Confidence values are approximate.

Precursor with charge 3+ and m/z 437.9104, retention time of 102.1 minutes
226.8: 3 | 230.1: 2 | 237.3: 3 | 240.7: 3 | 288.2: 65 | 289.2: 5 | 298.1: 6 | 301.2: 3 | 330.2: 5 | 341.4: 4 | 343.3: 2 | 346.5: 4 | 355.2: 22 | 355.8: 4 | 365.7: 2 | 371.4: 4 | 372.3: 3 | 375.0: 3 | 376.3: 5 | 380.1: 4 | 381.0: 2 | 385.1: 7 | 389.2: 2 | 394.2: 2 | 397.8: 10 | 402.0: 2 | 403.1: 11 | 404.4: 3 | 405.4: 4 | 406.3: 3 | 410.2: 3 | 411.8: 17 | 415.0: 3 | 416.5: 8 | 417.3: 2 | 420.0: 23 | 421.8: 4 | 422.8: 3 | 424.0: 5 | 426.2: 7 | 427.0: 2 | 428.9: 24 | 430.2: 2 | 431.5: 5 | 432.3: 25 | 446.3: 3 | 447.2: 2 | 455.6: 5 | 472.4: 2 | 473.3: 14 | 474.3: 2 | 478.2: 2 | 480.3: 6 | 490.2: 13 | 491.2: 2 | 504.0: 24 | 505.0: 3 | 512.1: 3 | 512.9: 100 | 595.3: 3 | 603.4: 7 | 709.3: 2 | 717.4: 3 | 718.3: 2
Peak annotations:
y2: 288.2
y4: 490.2
y5: 603.4
y6: 717.4
b1: 343.3
b2: 480.3
b3: 595.3
b4: 709.3
b4^2: 355.2
b5^2: 411.8
b7^2: 512.9
b7-18^2: 504.0
prec-18^3: 432.3
y4 M+1: 491.2
Best match: [TMT6plex]-LHDNLSDLR
Certainty: confident
Modified residues: a TMT 6/10/11-plex tag on the N-terminus; Monoisotopic mass: 1310.7146 Da; Bond coverage: 6 of 8; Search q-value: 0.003; Neutral mass: 1310.709 Da; Peptide ends: one end was not made by the enzyme

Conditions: The biological source of the sample is Rattus norvegicus. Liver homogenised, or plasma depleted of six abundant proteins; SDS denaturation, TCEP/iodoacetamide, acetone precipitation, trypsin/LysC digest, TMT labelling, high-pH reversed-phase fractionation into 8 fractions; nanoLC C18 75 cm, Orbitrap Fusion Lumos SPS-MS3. Conditions of this sample: strain: Han Wistar (RjHan:WI); time: 12 weeks on diet; diet: CDAA and CSAA animals mixed in one TMT plex. Digestion was done with trypsin. Spectra were acquired by CID fragmentation; the instrument was Orbitrap Fusion Lumos. Fragments were measured at unit resolution, so match them within 0.5 m/z.